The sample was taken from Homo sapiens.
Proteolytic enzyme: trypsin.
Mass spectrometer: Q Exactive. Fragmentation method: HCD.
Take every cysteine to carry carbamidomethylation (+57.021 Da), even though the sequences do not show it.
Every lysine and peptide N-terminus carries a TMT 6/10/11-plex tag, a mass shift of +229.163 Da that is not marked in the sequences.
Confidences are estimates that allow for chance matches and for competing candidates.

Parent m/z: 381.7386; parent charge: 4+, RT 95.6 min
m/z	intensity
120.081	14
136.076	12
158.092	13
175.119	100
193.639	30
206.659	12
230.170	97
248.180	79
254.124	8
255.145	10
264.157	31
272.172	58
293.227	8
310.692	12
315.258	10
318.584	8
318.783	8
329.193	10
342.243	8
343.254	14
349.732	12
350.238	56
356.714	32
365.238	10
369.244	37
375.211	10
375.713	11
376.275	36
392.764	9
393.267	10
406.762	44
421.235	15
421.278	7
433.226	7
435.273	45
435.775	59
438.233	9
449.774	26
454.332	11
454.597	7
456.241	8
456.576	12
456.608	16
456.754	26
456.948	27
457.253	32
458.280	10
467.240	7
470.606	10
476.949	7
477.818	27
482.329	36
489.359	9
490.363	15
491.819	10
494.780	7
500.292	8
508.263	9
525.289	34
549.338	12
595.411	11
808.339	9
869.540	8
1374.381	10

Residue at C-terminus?
R, that is, arginine.

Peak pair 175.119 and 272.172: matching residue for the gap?
The distance between the peaks is 97.053, which fits the residue mass of proline (P), 97.053.

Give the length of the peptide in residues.
Residues: 11.

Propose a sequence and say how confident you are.
1. RLLAEGINRPR | 0.99

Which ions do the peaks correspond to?
  158.09 y1-NH3+
  175.12 y1+
  193.64 b1++
  230.17 cleaved tag
  255.15 y2-NH3+
  272.17 y2+
  342.24 b4++
  356.71 y6++
  406.76 b5++
  421.24 y7++
  435.27 b6++
  456.75 y8++
  482.33 b2-NH3+
  491.82 b7++
  525.29 y4-NH3+
  595.41 b3-NH3+
  869.54 b6+